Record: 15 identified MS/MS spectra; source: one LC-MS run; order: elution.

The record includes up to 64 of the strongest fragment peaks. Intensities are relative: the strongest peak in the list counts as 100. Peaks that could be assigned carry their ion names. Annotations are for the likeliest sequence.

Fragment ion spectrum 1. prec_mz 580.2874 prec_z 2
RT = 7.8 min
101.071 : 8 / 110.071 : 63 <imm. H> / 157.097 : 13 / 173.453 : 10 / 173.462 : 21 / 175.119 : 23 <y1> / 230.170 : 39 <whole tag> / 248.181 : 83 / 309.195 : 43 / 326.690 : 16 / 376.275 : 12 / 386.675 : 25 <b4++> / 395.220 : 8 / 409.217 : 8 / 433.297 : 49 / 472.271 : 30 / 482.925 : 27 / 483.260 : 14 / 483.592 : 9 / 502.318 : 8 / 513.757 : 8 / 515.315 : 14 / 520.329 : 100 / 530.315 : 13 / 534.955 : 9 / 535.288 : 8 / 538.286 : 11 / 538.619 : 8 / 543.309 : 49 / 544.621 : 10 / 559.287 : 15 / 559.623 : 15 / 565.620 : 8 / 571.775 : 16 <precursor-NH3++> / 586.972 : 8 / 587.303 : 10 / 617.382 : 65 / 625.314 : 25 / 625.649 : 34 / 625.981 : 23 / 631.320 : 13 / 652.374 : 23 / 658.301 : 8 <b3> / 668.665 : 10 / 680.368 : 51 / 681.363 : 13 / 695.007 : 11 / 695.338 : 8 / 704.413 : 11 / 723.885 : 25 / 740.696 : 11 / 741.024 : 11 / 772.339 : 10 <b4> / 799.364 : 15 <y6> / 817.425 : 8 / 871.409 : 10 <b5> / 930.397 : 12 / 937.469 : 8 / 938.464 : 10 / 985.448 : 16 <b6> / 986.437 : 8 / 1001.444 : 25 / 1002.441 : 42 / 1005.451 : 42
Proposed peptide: (tmt)-MC(cam)HNVNR
Match probability: 90%

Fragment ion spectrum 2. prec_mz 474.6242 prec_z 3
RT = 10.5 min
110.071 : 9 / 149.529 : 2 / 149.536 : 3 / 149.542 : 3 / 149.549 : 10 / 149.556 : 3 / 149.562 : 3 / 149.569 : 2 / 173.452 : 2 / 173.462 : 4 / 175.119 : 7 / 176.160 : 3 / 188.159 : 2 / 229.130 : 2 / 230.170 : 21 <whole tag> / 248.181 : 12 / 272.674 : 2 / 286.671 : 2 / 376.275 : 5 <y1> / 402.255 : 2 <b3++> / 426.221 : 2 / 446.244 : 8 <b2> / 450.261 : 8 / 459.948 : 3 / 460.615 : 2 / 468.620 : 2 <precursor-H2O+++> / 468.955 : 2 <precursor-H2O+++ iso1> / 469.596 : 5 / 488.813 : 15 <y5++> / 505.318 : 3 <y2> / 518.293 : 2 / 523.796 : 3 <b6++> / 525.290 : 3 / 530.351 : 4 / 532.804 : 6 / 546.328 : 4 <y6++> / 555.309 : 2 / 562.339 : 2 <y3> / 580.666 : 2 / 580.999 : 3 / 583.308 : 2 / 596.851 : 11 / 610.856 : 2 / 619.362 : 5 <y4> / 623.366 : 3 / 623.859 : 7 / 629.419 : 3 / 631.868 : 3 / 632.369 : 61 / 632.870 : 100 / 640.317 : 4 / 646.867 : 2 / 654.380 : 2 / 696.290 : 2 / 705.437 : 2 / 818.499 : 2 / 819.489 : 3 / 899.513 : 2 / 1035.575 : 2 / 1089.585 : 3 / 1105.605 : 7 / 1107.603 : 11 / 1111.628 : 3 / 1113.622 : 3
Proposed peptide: (tmt)-TDK(tmt)GGEK(tmt)
Match probability: 90%

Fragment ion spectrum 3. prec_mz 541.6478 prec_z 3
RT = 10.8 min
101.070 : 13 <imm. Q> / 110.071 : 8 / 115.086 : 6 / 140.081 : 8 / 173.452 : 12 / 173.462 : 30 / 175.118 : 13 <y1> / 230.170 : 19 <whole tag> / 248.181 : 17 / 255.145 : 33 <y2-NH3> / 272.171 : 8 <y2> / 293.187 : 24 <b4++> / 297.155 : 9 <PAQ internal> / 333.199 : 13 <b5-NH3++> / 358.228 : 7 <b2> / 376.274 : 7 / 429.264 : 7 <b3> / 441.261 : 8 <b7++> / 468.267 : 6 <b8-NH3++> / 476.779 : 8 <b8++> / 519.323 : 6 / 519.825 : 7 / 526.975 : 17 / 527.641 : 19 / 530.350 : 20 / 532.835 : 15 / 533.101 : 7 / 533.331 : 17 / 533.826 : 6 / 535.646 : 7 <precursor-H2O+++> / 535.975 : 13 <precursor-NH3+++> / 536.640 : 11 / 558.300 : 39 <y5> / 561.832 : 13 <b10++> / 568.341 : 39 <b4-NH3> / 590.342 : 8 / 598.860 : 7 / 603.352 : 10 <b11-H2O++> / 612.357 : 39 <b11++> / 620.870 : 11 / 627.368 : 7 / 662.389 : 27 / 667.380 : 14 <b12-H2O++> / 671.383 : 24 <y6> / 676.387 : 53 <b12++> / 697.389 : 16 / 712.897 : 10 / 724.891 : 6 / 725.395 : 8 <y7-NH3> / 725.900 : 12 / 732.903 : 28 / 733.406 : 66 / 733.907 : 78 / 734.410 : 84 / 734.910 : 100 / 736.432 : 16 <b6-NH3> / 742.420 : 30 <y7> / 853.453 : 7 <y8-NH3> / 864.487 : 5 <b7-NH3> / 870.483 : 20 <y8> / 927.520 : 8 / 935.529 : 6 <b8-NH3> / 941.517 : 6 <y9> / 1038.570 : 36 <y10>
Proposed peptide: (tmt)-GAARPAQAIGTQPR
Match probability: 99%

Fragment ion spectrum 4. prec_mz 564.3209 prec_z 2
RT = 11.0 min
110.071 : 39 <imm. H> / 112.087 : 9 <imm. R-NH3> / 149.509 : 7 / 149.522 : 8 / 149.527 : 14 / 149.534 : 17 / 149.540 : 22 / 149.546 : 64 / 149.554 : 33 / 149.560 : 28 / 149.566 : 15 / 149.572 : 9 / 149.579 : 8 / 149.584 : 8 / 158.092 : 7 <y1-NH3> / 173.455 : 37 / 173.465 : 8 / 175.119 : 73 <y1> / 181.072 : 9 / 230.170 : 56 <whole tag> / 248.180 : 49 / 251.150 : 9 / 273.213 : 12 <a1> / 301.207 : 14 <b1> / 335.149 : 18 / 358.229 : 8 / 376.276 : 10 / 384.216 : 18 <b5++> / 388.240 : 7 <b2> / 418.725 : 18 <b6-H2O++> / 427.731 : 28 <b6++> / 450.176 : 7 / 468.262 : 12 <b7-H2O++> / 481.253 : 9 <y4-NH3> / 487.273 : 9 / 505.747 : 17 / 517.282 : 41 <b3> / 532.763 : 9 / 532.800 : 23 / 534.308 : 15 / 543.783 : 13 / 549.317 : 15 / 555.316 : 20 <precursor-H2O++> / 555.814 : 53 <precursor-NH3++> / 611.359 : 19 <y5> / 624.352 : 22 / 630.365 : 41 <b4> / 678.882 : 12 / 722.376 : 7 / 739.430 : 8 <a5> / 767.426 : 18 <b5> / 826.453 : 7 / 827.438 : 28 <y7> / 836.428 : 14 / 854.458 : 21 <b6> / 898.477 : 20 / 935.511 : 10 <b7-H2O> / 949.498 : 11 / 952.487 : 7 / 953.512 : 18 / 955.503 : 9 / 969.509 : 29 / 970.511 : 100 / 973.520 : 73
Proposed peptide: (tmt)-ASELHSVR
Match probability: 99%

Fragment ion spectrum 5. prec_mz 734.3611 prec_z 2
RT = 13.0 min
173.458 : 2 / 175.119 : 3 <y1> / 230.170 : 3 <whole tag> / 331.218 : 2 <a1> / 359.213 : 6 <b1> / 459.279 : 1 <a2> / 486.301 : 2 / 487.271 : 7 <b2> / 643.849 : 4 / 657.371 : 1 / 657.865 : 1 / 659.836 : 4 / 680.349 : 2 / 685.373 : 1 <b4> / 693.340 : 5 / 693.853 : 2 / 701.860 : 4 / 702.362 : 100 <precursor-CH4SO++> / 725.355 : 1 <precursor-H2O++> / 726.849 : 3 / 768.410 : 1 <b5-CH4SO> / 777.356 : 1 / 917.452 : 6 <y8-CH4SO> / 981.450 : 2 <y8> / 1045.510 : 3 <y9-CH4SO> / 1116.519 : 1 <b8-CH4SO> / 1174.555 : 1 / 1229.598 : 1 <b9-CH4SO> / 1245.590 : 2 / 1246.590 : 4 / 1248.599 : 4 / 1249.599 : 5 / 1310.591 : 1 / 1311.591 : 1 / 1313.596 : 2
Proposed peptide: (tmt)-EQPTM(ox)C(cam)TSLR
Match probability: 90%

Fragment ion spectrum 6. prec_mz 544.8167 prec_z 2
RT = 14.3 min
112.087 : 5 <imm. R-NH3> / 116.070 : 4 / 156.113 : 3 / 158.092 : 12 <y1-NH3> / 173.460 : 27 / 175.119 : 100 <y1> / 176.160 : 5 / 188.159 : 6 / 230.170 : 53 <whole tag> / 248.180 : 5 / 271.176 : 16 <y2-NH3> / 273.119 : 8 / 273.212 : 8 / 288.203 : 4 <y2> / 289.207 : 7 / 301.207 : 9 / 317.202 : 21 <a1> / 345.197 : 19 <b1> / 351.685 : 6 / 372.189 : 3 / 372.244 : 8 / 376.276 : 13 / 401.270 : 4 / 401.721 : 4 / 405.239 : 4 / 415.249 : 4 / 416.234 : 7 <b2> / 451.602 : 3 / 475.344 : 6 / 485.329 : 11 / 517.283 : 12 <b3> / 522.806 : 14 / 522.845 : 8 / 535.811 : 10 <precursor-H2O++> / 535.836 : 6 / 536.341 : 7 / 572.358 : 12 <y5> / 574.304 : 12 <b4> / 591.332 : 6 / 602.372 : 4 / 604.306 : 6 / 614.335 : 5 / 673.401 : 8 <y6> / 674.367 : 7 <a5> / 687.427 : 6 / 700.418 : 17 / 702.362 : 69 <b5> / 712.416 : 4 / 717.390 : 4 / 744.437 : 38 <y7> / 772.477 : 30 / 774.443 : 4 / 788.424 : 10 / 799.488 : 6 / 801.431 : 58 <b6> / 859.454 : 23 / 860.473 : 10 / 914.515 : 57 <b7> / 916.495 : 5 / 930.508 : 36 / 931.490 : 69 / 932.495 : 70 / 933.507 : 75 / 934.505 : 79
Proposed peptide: (tmt)-DATGQVLR
Match probability: 99%

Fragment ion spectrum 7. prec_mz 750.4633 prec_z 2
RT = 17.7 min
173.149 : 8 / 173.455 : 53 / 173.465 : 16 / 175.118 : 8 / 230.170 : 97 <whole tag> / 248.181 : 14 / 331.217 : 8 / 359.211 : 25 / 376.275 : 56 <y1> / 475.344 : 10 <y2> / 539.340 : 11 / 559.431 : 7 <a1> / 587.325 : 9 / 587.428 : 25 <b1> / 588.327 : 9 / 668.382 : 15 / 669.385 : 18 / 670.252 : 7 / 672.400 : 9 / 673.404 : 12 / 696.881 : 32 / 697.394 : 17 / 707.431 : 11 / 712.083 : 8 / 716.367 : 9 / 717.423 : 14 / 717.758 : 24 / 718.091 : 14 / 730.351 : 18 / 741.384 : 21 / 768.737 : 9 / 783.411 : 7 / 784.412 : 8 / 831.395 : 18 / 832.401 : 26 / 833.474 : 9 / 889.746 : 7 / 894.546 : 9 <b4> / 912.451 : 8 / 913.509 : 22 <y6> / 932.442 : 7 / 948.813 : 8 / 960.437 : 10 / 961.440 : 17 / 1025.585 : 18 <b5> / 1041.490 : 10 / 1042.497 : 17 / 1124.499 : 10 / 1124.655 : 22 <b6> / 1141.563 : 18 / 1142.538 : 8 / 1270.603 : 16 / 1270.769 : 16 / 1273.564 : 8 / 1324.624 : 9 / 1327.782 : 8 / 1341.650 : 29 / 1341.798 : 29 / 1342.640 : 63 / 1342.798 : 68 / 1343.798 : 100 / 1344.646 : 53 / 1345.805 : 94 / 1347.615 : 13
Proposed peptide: (tmt)-K(tmt)YGSMVK(tmt)
Match probability: 90%
Likely interfering peptide: (tmt)-EVEEDEYK(tmt) (2+, m/z 749.89): y2 539.340, b3 587.325, y3 668.382, b4 716.367, y4 783.411, b5 831.395, y5 912.451, b6 960.437, y6 1041.490

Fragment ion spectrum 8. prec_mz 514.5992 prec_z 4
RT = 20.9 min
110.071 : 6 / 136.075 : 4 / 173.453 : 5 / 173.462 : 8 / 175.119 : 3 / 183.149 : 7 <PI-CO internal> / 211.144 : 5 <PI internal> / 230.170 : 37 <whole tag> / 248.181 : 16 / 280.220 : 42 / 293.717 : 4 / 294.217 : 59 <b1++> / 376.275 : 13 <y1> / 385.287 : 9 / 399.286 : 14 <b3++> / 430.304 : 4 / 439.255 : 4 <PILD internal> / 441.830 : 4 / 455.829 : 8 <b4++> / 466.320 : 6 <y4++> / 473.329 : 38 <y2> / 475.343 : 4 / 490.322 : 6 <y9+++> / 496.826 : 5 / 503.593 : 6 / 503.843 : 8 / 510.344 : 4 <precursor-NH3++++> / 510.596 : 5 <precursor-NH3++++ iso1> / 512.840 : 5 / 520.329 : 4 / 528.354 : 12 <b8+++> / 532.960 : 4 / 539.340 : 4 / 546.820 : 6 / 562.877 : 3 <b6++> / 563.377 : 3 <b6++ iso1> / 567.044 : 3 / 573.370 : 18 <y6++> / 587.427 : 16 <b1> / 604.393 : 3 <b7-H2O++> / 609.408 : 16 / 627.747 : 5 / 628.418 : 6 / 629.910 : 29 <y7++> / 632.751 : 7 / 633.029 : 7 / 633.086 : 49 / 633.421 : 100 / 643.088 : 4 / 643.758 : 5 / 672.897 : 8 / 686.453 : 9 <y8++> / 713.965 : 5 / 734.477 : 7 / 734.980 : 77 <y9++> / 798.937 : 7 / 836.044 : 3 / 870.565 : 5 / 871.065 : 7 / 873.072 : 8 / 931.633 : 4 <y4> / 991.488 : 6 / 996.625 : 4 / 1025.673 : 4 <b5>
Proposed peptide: (tmt)-K(tmt)PILDVTK(tmt)PK(tmt)
Match probability: 99%

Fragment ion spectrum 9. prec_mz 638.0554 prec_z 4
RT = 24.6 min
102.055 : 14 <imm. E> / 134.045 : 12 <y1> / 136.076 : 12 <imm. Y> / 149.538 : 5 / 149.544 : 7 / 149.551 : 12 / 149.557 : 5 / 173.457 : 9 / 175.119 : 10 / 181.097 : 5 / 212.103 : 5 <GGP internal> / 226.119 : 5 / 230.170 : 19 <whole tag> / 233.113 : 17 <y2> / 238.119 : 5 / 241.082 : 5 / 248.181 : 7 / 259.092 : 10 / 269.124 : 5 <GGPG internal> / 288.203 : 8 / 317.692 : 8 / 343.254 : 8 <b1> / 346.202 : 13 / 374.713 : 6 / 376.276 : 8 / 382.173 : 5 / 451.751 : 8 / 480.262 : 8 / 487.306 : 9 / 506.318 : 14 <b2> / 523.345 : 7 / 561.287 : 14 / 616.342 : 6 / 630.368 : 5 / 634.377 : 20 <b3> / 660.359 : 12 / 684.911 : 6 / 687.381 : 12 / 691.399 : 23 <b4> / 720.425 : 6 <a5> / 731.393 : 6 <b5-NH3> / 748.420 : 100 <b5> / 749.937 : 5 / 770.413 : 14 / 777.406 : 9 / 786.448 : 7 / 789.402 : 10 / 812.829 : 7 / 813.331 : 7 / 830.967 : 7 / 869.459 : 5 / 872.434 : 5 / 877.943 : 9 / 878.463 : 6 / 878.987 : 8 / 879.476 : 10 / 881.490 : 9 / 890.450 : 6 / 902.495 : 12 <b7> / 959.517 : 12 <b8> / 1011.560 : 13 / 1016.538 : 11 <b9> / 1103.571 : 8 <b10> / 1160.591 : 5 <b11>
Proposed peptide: (tmt)-LYQGGPGGGSGGGGSGASGGPTIEEVD
Match probability: 90%

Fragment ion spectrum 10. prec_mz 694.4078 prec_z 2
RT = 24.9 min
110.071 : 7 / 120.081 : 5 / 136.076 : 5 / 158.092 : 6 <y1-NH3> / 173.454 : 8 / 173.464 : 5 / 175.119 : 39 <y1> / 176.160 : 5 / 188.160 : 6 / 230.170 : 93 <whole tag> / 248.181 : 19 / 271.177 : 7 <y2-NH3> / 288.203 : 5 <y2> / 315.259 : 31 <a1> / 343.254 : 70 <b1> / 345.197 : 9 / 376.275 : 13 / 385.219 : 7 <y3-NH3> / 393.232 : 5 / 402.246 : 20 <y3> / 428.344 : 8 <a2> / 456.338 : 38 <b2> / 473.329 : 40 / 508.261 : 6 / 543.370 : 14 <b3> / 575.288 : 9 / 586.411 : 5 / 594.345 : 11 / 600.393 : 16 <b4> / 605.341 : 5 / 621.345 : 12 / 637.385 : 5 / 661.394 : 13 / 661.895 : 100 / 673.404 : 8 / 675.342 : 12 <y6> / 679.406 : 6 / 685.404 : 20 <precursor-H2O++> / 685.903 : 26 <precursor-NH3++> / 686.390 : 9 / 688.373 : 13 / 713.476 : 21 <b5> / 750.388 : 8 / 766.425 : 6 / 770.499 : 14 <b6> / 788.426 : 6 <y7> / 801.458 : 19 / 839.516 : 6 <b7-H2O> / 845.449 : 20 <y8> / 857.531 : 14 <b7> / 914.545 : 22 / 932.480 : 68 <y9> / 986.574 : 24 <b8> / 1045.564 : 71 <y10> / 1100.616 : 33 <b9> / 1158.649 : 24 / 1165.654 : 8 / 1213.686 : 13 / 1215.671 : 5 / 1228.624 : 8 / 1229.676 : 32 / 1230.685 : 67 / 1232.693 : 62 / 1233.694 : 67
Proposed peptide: (tmt)-LISGLGSENIR
Match probability: 99%
Likely interfering peptide: (tmt)-DYIEFNK(tmt) (2+, m/z 693.89): y1 376.275, b2 508.261, b3 621.345, y3 637.385, b4 750.388, y4 766.425

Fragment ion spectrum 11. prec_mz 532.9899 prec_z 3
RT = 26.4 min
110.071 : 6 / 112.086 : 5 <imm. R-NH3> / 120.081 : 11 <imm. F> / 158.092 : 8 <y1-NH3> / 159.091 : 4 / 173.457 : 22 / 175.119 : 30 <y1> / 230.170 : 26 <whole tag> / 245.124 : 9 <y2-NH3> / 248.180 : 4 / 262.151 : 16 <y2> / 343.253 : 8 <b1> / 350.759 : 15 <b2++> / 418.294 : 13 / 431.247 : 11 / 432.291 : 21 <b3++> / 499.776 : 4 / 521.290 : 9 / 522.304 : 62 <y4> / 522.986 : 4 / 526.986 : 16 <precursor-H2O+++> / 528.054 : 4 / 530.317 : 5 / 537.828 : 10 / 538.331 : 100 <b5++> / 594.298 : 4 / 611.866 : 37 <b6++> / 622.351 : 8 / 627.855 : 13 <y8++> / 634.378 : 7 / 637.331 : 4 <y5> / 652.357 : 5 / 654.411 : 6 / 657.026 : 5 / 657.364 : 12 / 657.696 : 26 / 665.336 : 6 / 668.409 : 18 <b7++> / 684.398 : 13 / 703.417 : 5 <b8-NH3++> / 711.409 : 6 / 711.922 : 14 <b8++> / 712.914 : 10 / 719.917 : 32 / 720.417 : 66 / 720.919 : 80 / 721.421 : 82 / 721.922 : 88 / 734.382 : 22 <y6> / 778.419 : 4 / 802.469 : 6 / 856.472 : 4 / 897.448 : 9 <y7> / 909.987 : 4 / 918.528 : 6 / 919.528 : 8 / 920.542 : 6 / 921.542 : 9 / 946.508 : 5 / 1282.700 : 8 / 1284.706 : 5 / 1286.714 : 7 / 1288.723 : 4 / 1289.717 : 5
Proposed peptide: (tmt)-LK(tmt)YPDFLSR
Match probability: 99%

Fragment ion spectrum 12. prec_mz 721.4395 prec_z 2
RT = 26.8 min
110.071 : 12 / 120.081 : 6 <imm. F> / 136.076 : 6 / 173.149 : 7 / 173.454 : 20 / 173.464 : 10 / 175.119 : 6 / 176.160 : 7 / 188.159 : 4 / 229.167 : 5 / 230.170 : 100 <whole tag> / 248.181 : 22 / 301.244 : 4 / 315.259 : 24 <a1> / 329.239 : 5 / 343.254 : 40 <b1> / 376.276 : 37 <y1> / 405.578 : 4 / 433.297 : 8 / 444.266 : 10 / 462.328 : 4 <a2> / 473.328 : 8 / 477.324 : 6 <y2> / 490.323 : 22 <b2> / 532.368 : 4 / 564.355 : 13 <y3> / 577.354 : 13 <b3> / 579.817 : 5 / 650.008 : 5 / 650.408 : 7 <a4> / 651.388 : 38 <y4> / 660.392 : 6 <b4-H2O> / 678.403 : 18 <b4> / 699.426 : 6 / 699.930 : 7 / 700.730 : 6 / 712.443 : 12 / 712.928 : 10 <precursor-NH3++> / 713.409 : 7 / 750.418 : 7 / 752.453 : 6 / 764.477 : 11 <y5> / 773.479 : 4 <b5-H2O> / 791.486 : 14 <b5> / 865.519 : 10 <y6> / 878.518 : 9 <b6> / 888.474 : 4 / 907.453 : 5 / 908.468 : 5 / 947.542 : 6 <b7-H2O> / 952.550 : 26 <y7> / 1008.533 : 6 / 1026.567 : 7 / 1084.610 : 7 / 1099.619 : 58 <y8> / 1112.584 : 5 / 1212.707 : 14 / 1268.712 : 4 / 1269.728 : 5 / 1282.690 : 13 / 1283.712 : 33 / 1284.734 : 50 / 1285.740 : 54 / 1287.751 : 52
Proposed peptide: (tmt)-IFSTISSTK(tmt)
Match probability: 99%

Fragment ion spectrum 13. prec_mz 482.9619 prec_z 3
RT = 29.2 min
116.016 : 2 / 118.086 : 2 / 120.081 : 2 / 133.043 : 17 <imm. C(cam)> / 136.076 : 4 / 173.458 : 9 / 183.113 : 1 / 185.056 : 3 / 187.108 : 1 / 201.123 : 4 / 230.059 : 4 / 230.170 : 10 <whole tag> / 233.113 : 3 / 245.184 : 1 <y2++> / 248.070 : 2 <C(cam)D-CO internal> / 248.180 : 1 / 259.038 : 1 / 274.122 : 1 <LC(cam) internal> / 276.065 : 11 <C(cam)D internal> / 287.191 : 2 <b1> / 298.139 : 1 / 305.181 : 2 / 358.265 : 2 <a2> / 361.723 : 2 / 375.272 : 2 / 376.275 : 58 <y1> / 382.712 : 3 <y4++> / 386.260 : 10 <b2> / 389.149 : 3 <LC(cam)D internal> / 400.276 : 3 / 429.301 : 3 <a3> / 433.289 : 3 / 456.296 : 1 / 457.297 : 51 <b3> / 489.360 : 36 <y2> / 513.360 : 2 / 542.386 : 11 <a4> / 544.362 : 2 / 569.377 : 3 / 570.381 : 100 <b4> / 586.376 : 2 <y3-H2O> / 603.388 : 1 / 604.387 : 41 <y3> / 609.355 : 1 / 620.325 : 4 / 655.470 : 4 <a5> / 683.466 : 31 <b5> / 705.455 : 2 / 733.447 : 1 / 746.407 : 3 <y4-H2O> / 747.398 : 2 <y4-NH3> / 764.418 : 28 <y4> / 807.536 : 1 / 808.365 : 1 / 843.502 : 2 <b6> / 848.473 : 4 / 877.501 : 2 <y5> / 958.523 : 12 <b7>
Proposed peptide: (tmt)-GVALLC(cam)DIK(tmt)
Match probability: 99%

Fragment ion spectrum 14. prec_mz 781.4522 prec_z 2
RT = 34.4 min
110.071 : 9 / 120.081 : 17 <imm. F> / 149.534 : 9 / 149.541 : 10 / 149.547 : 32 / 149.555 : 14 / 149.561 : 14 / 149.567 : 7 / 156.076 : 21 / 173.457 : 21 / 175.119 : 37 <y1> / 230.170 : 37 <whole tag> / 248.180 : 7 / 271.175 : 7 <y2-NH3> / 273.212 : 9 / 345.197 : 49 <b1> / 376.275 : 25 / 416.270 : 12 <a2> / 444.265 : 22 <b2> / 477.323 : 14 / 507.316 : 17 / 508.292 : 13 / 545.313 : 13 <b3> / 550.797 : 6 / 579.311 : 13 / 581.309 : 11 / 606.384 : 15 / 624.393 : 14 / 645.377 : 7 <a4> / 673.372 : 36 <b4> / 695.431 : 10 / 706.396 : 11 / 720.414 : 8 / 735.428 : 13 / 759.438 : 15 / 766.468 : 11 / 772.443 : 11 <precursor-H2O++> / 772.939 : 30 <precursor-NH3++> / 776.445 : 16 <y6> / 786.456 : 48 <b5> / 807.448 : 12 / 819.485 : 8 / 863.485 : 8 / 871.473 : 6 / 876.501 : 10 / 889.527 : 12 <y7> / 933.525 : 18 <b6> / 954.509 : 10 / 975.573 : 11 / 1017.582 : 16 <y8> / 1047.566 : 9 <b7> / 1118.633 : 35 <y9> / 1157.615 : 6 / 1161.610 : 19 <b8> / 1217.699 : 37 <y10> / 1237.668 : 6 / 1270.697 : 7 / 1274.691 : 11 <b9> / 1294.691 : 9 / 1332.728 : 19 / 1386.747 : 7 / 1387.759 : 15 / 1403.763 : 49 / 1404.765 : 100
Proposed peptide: (tmt)-DVTQIFNNILR
Match probability: 99%

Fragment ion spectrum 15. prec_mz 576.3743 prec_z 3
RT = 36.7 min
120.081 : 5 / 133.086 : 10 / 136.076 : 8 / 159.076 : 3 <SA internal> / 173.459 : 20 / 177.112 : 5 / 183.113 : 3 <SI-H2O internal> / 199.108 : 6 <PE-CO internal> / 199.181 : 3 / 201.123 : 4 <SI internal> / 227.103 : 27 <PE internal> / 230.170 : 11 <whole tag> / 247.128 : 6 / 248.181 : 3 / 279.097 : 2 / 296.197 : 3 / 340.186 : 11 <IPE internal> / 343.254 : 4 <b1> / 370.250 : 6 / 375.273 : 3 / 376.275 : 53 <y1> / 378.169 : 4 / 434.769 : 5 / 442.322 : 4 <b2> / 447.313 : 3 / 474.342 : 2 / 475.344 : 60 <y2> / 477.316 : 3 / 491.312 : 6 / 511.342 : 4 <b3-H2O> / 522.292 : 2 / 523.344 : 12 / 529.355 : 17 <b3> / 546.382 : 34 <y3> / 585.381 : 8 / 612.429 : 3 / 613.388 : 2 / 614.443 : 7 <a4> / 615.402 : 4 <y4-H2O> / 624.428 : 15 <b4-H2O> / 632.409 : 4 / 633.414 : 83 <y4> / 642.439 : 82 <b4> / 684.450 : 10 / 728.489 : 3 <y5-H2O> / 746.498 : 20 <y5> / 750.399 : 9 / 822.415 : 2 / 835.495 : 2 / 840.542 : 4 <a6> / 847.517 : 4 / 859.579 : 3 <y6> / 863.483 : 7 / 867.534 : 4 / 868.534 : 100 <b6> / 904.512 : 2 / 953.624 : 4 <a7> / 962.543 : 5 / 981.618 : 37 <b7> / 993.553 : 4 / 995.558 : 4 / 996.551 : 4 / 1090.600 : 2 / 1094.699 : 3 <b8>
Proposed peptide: (tmt)-LVSIPELLSAVK(tmt)
Match probability: 99%
Likely interfering peptide: (tmt)-LLEVYDQLFK(tmt) (3+, m/z 576.01): y2 523.344, b3 585.381, b4 684.450, b5 847.517, b6 962.543, b7 1090.600

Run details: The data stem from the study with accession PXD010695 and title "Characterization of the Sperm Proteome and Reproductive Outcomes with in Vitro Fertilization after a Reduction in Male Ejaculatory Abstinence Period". The specimen is from Homo sapiens. Experimental condition: material: sperm from semen; clinical group: normal. The digesting enzyme was trypsin. Instrument and fragmentation method: Orbitrap Fusion, HCD.